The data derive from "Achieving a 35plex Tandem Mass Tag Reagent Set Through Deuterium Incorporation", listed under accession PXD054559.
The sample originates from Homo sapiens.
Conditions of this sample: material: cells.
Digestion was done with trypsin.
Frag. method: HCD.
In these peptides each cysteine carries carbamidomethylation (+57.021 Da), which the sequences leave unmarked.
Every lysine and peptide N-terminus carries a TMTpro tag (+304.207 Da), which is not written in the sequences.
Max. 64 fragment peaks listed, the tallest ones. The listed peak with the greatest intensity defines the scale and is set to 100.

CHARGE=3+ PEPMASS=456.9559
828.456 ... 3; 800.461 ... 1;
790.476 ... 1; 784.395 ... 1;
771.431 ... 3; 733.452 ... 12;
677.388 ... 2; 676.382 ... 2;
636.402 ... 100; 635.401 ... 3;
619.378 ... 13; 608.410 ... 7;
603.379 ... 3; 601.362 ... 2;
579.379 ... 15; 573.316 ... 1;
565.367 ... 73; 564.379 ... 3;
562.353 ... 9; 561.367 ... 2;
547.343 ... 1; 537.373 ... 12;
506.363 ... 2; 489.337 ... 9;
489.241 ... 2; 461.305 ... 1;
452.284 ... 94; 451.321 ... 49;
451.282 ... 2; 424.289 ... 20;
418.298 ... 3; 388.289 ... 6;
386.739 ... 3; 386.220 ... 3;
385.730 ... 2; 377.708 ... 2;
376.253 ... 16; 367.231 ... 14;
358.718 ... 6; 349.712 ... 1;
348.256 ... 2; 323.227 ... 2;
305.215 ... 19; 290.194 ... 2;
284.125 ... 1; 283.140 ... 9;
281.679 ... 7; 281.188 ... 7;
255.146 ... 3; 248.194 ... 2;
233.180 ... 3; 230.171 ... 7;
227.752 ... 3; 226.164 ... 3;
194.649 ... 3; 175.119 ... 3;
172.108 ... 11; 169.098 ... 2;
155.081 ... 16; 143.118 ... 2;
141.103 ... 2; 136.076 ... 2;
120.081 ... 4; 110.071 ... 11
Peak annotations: y1 451.32, y1²⁺ 226.16, y2 579.38, y2²⁺ 290.19, y4²⁺ 367.23, b1 452.28, b2 565.37, b3 636.40, b4 733.45, b5 790.48, y2-H2O 561.37, y2-NH3 562.35, y2-NH3²⁺ 281.68, y3-NH3 619.38, y4-NH3²⁺ 358.72, a1 424.29, a2 537.37, a3 608.41, prec-NH3³⁺ 451.28, int AP-CO 141.10, int PG 155.08, int AP 169.10, int PGQ 283.14, immonium F 120.08, cleaved tag 305.22
Suggested sequence: FIAPGQK
Estimated confidence: 0.99
Mods: only the fixed ones; Mass error: +2.7 ppm; Explained intensity: 78%; Cleavages seen: 6 of 6; Protein match: Asparaginyl-tRNA synthetase (NARS2, Q96I59); Location: 301-307; Protein's organism: Homo sapiens